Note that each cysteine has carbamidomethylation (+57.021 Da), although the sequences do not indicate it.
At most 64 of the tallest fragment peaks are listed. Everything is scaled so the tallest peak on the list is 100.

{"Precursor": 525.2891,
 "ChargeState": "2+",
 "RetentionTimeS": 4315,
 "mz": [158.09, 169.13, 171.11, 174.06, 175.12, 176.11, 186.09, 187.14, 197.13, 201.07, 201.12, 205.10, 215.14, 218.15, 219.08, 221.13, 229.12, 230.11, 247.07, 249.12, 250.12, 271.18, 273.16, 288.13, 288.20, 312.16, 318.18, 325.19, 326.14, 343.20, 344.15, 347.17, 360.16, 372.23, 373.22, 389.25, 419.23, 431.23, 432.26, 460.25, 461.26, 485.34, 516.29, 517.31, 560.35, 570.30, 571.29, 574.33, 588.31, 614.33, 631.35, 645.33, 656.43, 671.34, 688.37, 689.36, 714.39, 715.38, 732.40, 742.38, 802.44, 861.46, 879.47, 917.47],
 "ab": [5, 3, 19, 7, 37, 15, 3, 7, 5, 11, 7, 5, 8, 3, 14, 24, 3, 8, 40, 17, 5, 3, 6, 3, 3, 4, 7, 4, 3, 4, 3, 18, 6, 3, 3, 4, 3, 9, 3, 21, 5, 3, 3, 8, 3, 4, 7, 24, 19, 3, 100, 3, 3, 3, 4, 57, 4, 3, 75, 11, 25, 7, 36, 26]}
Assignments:
175.12  y1
288.20  y2
389.25  y3
517.31  y5
574.33  y6
631.35  y7
732.40  y8
879.47  y9
171.11  b2
318.18  b3
419.23  b4
158.09  y1-NH3
271.18  y2-NH3
372.23  y3-NH3
614.33  y7-NH3
714.39  y8-H2O
861.46  y9-H2O
431.23  y9-H2O++
516.29  precursor-H2O++
187.14  int(TI-CO)
197.13  int(TI-H2O)
215.14  int(TI)
221.13  int(FT-CO)
230.11  int(GAT)
249.12  int(FT)
343.20  int(GATI)
Proposed sequence: GIFTGGGATIR
Probability: 0.99
Mods: none
Formula: C46H76N14O14
Calculated monoisotopic mass: 1048.5665 Da
Mass error: -2.8 ppm
Explained intensity: 54%
Bonds covered: 8 of 10
Protein: Methylthioacryloyl-CoA hydratase (dmdD, Q5LLW6)
Taxon: Ruegeria pomeroyi
Precursor neutral mass: 1048.564 Da
Order not fixed by the main ion series: G1-I2, G7-A8

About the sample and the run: Species in the dataset: Alteromonas macleodii and Ruegeria pomeroyi DSS-3. The sample: strain: DSS-3; material: cells; medium: acetate. Digestion was done with trypsin. Run on Orbitrap Fusion.